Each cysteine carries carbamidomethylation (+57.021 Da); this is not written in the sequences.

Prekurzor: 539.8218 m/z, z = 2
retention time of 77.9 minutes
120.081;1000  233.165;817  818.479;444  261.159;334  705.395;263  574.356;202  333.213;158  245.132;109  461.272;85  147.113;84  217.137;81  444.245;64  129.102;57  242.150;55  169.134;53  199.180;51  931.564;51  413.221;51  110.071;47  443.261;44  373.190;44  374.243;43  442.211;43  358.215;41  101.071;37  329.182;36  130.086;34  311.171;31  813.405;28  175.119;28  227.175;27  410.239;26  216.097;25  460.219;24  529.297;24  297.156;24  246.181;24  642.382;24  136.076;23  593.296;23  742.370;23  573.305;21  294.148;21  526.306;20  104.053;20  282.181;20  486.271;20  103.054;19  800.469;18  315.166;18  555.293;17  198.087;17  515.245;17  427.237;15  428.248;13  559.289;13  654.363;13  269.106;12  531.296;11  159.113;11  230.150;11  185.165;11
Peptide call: FLLMLQSVK
Posterior probability: 99%
Could also be: none found
Modifications: none
Molecular formula: C51H87N11O12S
Theoretical neutral mass: 1077.6256 Da
Precursor mass error: +3.2 ppm
Share of listed intensity explained: 88%
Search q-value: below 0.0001
Precursor neutral mass: 1077.629 Da
Stretches of unproven order: none
What each peak is: 120.081 is imm. F, 233.165 is a(2)+, 818.479 is y(7)+, 261.159 is b(2)+, 705.395 is y(6)+, 574.356 is y(5)+, 333.213 is y(3)+, 245.132 is internal LM, 461.272 is y(4)+, 147.113 is y(1)+, 217.137 is internal LM-CO, 444.245 is y(4)-NH3+, 129.102 is y(1)-H2O+, 242.150 is internal LQ, 199.180 is internal LL-CO, 931.564 is y(8)+, 443.261 is y(4)-H2O+, 373.190 is internal MLQ, 374.243 is b(3)+, 358.215 is internal LLM, 101.071 is imm. Q, 329.182 is internal LQS, 130.086 is y(1)-NH3+, 311.171 is internal LQS-H2O, 227.175 is internal LL, 216.097 is internal QS, 460.219 is internal MLQS, 297.156 is internal QSV-H2O, 246.181 is y(2)+, 104.053 is imm. M, 486.271 is internal LMLQ, 800.469 is y(7)-H2O+, 315.166 is internal QSV, 198.087 is internal QS-H2O, 428.248 is internal LQSV

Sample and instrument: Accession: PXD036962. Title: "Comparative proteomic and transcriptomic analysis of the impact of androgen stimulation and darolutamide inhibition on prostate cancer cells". Organism(s): Homo sapiens. Sample details: strain: VCaP; material: prostate cancer cell line. Digestion of the proteins employed trypsin. Fragmentation by HCD; spectra measured on Q Exactive Plus.